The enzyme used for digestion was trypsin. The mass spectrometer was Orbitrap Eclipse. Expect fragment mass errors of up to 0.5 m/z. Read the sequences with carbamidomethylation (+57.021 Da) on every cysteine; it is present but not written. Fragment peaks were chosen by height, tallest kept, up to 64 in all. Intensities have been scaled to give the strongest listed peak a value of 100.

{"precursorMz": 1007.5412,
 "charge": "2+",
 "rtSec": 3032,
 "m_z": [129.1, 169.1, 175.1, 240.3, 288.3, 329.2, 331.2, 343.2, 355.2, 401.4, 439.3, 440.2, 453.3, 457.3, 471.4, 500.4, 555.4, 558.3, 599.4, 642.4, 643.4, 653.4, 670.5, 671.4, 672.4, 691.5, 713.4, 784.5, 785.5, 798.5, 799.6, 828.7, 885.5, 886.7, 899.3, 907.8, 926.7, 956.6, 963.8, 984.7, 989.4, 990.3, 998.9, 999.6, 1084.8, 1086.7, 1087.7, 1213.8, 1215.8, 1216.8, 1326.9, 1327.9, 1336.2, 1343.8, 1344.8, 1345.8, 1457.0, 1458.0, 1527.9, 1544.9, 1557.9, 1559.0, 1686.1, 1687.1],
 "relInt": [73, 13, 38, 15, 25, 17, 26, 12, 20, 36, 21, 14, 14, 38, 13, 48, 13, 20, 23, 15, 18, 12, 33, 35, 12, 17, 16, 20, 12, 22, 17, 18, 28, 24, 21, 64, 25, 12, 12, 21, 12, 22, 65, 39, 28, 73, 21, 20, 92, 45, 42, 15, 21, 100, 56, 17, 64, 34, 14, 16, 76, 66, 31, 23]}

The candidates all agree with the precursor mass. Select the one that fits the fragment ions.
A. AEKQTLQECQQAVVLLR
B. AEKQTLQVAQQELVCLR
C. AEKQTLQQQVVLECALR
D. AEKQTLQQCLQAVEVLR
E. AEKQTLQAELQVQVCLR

Answer: A, AEKQTLQECQQAVVLLR. Matched b and y ions: 20 for A, 14 for B, 16 for C, 15 for D and 17 for E.

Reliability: 0.99
Fragment matches:
* 175.1 = y1
* 288.3 = y2
* 329.2 = b3
* 401.4 = y3
* 439.3 = b4-H2O
* 457.3 = b4
* 500.4 = y4
* 558.3 = b5
* 599.4 = y5 or y10-H2O²⁺
* 643.4 = a6
* 670.5 = y6
* 671.4 = b6
* 672.4 = b6 M+1
* 798.5 = y7
* 799.6 = b7
* 907.8 = y15²⁺
* 926.7 = y8
* 998.9 = parent-H2O²⁺
* 1086.7 = y9
* 1087.7 = y9 M+1
* 1215.8 = y10
* 1216.8 = y10 M+1
* 1343.8 = y11
* 1344.8 = y11 M+1
* 1457.0 = y12
* 1458.0 = y12 M+1
* 1557.9 = y13
* 1559.0 = y13 M+1
* 1686.1 = y14
* 1687.1 = y14 M+1